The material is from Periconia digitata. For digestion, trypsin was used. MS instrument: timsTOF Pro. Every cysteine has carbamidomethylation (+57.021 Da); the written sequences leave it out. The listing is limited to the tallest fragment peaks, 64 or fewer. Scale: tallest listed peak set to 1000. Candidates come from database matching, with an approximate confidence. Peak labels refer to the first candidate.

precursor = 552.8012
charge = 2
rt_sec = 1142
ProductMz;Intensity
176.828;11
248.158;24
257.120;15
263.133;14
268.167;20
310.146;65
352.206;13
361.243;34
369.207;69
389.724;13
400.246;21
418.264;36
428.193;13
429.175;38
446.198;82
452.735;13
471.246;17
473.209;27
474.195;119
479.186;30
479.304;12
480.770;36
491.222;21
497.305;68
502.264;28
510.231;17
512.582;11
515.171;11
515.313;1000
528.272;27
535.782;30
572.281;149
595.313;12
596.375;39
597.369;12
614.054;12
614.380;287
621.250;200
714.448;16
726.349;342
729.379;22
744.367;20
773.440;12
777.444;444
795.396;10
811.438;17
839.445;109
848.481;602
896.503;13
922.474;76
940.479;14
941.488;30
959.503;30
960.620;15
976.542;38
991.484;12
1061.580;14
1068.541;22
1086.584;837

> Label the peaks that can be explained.
248.158 -> y_2 | 361.243 -> y_3 | 418.264 -> y_4 | 515.313 -> y_5 | 614.380 -> y_6 | 777.444 -> y_7 | 848.481 -> y_8 | 976.542 -> y_9 | 257.120 -> b_2 | 491.222 -> b_4 | 744.367 -> b_7 | 400.246 -> y_4-H2O | 497.305 -> y_5-H2O | 596.375 -> y_6-H2O | 597.369 -> y_6-NH3 | 959.503 -> y_9-NH3 | 310.146 -> b_3-H2O | 473.209 -> b_4-H2O | 474.195 -> b_4-NH3 | 572.281 -> b_5-H2O | 726.349 -> b_7-H2O | 839.445 -> b_8-H2O | 940.479 -> b_9-H2O

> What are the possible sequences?
QQAYVPGLTK (prob. 0.99)

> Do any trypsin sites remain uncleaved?
None.

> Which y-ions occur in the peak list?
y2, y3, y4, y5, y6, y7, y8 and y9.